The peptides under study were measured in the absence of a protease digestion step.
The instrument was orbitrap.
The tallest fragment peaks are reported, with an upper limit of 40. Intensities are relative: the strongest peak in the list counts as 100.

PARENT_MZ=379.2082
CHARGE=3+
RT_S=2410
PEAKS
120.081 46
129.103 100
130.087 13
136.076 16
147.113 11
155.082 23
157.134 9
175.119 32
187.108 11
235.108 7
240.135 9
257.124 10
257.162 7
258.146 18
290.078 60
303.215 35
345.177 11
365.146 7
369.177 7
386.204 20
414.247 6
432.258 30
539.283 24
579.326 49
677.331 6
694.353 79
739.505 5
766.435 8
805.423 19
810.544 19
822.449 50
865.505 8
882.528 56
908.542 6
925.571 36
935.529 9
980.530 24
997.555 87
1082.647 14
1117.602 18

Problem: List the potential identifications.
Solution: EALKDFEKR (0.99)

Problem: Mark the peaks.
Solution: 694.353 (y5), 822.449 (y6), 579.326 (y4), 120.081 (F immonium), 303.215 (y2), 175.119 (y1), 432.258 (y3), 539.283 (b5-H2O), 805.423 (y6-NH3), 935.529 (y7), 677.331 (y5-NH3), 414.247 (y3-H2O)

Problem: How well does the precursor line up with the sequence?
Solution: m/z (calc) = 379.2084; error = -0.5 ppm.

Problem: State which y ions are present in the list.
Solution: y1, y2, y3, y4, y5, y6 and y7.

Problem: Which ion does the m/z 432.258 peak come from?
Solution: The peak at m/z 432.258 is the ion y3, which here means the last 3 residues (EKR), charge 1+.